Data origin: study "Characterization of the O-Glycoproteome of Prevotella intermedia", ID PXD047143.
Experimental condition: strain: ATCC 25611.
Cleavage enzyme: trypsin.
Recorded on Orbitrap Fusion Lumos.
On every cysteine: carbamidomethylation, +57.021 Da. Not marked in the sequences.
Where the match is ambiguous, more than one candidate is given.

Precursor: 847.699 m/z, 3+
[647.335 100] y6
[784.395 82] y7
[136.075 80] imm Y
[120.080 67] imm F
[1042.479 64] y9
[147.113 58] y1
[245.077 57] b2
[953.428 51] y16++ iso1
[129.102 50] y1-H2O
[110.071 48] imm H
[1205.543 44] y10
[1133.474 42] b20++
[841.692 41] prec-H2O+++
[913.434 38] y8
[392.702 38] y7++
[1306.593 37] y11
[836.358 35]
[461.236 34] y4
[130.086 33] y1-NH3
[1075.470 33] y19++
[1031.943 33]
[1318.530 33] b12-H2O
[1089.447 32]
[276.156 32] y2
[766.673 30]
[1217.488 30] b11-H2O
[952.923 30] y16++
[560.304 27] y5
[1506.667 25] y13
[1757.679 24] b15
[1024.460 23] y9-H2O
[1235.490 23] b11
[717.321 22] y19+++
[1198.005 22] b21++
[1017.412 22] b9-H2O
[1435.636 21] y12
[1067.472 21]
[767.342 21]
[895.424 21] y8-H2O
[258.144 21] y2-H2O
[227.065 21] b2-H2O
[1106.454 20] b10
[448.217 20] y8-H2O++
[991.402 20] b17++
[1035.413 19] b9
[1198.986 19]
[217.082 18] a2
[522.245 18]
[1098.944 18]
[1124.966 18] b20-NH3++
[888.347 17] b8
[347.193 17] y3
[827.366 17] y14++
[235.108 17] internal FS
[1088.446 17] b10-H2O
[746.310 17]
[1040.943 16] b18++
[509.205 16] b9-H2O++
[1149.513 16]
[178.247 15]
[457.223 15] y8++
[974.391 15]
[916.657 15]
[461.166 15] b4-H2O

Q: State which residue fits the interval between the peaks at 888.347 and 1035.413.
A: The peaks are 147.066 apart, matching phenylalanine (F) with residue mass 147.068.

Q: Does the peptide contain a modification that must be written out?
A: None to report.

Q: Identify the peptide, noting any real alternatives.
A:
1. EDFSGTHNFAETYEEHSVNAEK (confidence 99%)